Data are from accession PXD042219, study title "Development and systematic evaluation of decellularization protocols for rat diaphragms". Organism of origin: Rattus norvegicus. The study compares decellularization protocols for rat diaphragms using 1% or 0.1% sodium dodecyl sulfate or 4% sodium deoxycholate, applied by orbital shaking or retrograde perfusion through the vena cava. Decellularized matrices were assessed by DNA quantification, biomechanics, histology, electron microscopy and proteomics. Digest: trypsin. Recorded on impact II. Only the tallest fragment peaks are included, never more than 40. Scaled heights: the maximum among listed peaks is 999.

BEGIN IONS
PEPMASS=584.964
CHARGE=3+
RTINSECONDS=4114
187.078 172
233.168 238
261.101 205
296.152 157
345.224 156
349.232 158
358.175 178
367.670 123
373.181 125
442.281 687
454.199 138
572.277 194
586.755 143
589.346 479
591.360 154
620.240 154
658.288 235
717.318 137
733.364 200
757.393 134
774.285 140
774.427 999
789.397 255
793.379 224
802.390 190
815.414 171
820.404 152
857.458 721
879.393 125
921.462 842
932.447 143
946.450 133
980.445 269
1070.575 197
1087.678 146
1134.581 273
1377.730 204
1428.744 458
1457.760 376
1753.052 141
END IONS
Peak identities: 345.224 = y3 +AVR, 442.281 = y4 +P, 589.346 = y5 +F, 774.427 = y7 +GQ, 921.462 = y8 +M[Oxidation], 1134.581 = y10 +NV, 820.404 = y15++, 733.364 = b7, 757.393 = y7-NH3, 1070.575 = y10-CH4SO, 358.175 = b3-H2O, 233.168 = a2
Interpretation: LFDGSVNVM[Oxidation]GQFPAVR
P(correct): 0.99
Mods: oxidation on M9 | Explained intensity: 44% | Neutral mass: 1751.870 Da | Specificity: one end was not made by the enzyme | Stretches of unproven order: F2-V6, G10-Q11, A14-R16